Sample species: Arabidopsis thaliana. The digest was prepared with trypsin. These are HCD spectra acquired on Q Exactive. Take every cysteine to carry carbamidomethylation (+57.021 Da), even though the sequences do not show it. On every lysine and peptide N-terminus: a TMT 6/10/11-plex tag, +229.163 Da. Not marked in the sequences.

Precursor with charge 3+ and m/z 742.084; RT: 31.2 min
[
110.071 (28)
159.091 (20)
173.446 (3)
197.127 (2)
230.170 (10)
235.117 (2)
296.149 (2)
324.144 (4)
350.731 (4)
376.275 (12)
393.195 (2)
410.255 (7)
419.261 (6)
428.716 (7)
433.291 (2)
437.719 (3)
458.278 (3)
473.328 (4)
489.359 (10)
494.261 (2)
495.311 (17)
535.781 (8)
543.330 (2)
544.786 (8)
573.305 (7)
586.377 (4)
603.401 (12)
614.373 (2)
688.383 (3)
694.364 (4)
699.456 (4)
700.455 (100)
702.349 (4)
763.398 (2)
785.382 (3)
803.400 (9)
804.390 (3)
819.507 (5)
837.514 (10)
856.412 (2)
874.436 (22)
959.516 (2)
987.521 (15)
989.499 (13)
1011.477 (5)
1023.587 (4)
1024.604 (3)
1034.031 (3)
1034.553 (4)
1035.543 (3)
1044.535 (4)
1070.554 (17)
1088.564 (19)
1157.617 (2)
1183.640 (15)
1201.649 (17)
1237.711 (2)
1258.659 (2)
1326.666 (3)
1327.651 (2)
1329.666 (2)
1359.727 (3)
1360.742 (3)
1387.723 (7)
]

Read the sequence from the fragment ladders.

Precursor m/z 742.084, charge 3+, neutral mass 2223.230 Da.

y-ion ladder, read starting at the C-terminus, from H2O plus a proton (19.018):
y1 376.275: +357.257 = K(+229.16)
y2 489.359: +113.084 = L/I
y3 603.401: +114.042 = N
y4 700.455: +97.054 = P
y5 837.514: +137.059 = H
y6 1023.587: +186.073 = W
y8 1237.711: +214.124 = possibly L/I + T (order not shown)
Last y -> MH+ (whole peptide): 986.53 = residues left unassigned

b series, reading in from the N-terminus, initial value a proton (1.007):
b2 458.278: +457.271 = possibly D + L/I, or E + V, or M + P, after taking off the terminal +229.16 (order not shown)
b3 573.305: +115.027 = D
b4 702.349: +129.044 = E
b5 803.400: +101.051 = T
b6 874.436: +71.036 = A
b7 987.521: +113.085 = L/I
b8 1088.564: +101.043 = T
b9 1201.649: +113.085 = L/I
b10 1387.723: +186.074 = W

These singly charged ions give only part of the sequence: [457.271 Da]DETALTLWHPNLK. I and L are not distinguished.

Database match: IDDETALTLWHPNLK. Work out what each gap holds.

- (tmt)-ID: calculated 457.274, observed 457.271
Its calculated mass is 2223.231 Da, and the precursor gives 2223.230.

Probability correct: 99%
Matched peaks: 110.071: H immonium, 159.091: W immonium, 230.170: tag ion, 235.117: internal HP, 296.149: internal WH-CO, 324.144: internal WH, 350.731: y(4)²⁺, 376.275: y(1), 419.261: y(5)²⁺, 458.278: b(2), 489.359: y(2), 573.305: b(3), 586.377: y(3)-NH3, 603.401: y(3), 700.455: y(4), 702.349: b(4), 785.382: b(5)-H2O, 803.400: b(5), 837.514: y(5), 874.436: b(6), 987.521: b(7), 1023.587: y(6), 1070.554: b(8)-H2O, 1088.564: b(8), 1183.640: b(9)-H2O, 1201.649: b(9), 1237.711: y(8), 1359.727: a(10), 1387.723: b(10)